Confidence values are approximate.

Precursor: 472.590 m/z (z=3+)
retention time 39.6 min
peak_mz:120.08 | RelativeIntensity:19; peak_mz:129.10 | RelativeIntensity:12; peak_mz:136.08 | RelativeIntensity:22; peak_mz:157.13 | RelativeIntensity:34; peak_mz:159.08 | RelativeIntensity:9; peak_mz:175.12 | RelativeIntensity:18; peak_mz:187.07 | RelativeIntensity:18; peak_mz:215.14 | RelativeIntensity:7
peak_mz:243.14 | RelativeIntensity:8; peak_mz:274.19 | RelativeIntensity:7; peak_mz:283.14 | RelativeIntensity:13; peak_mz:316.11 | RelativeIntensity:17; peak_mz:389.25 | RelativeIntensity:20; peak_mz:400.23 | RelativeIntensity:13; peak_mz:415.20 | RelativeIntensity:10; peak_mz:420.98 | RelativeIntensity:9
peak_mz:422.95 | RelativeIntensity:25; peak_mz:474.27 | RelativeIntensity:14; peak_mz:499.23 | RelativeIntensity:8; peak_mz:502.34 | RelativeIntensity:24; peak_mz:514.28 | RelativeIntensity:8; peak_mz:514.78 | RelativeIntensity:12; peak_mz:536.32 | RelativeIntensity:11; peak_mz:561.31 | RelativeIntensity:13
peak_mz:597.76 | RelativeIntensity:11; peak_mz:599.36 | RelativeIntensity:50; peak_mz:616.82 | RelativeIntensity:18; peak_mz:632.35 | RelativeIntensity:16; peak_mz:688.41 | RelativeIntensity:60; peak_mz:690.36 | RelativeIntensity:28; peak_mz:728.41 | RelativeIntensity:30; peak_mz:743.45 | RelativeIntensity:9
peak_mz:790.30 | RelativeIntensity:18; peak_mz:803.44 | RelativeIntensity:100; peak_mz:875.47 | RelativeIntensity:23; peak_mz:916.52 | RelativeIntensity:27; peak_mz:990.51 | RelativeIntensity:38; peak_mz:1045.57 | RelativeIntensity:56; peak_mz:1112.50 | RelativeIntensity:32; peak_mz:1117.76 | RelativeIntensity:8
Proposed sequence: AIGEELDWINKK
Confidence: 0.99
Theoretical neutral mass: 1414.7456 Da
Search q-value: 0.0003
From protein: ABC transporter domain-containing protein (CHLRE_07g335400v5, A8JCJ9)
Location: 359-370
Organism: Chlamydomonas reinhardtii
Residues the ladder does not order: A1-E4, N10-K12
Ion assignments: {"803.44": "y6", "688.41": "y5", "1045.57": "y8", "157.13": "a2", "916.52": "y7", "502.34": "y4", "389.25": "y3", "316.11": "GEE internal", "129.10": "y1-H2O", "514.78": "y8-NH3²⁺", "415.20": "LDW internal", "514.28": "y8-H2O²⁺"}

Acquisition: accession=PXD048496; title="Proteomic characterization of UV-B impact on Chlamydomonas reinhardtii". The sample was sourced from Chlamydomonas reinhardtii. The proteins underwent trypsin digestion. Acquired on Q Exactive HF.